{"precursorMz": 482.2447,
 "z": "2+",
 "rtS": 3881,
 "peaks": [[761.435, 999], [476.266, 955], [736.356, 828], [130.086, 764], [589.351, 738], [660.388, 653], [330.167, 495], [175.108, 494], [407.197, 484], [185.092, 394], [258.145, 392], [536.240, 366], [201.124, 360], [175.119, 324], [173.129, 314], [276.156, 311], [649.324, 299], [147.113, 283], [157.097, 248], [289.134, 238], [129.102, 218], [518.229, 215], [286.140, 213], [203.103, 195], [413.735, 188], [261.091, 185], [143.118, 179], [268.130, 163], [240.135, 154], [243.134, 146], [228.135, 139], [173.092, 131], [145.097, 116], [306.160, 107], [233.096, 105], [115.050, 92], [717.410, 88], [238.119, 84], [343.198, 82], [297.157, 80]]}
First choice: GGLSLEMEK
Confidence: 99%
Runners-up: none found
Modifications: none | Theoretical neutral mass: 962.4743 Da | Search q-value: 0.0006 | Protein match: Chaperone protein HtpG (htpG, Q8RGH4) | Position in protein: 526-534 | Measured neutral mass: 962.475 Da | Residues whose order the peaks leave open: none
Fragment matches: b2 (115.050) | y1-H2O (129.102) | y1-NH3 (130.086) | y1 (147.113) | b3 (228.135) | y2-H2O (258.145) | y2 (276.156) | b4-H2O (297.157) | int SLE (330.167) | y3 (407.197) | y4-H2O (518.229) | y4 (536.240) | y5 (649.324) | y6 (736.356)
Likely co-fragmented peptide: TTTALGIMR [z=2] - y1 (175.119) | b2 (203.103) | y2 (306.160) | y4 (476.266) | y5 (589.351) | y6 (660.388) | y7 (761.435)

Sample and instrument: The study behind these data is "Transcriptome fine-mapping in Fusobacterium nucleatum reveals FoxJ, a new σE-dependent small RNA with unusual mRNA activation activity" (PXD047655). Species: Fusobacterium nucleatum subsp. nucleatum ATCC 23726. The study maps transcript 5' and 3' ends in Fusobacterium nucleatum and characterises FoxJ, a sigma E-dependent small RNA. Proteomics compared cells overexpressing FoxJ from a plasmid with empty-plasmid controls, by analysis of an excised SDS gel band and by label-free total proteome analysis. Sample conditions: strain: ATCC 23726; material: cells; genome: NZ_CP028109.1. The digesting enzyme was trypsin. The peptide ions were fragmented by HCD; the mass spectrometer was Orbitrap Fusion.